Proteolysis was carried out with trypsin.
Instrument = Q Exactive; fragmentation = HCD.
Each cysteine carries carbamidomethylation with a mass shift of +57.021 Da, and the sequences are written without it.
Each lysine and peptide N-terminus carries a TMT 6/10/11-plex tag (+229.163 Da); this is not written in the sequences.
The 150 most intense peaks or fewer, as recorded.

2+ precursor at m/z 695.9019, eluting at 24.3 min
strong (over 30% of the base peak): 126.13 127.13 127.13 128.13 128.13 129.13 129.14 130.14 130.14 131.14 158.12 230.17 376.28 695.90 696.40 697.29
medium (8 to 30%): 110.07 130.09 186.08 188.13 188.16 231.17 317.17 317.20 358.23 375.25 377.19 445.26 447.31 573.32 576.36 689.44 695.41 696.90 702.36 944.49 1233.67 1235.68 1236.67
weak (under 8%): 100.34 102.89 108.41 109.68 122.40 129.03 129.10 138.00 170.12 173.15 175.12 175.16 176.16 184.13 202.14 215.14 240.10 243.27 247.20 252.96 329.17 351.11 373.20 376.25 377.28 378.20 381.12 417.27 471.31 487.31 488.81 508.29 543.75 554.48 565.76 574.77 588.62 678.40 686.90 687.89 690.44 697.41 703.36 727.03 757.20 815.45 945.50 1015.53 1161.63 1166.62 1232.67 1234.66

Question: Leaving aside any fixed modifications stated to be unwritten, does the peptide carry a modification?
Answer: The answer is no.

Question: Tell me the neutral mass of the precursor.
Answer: Neutral mass: 1389.789 Da; formula: (m/z − 1.00728) × 2.

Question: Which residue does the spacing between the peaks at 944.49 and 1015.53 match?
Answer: The gap is 71.04, which matches alanine (A), residue mass 71.04.

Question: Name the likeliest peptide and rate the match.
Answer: SQQELEAK
ID confidence: 0.99

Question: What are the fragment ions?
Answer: 230.17: intact tag, 696.40: precursor^2 13C, 130.14: tag reporter, 695.90: precursor^2, 127.13: tag reporter, 130.14: tag reporter, 129.14: tag reporter, 128.13: tag reporter, 129.13: tag reporter, 126.13: tag reporter, 128.13: tag reporter, 131.14: tag reporter, 127.13: tag reporter, 376.28: y1, 702.36: b4, 447.31: y2, 944.49: b6, 317.20: b1, 689.44: y4, 696.90: precursor^2 13C2, 445.26: b2, 573.32: b3, 576.36: y3, 231.17: intact tag 13C, 690.44: y4 13C, 1015.53: b7, 686.90: precursor-H2O^2, 945.50: b6 13C, 703.36: b4 13C, 815.45: b5, 697.41: precursor^2 13C3, 417.27: a2, 377.28: y1 13C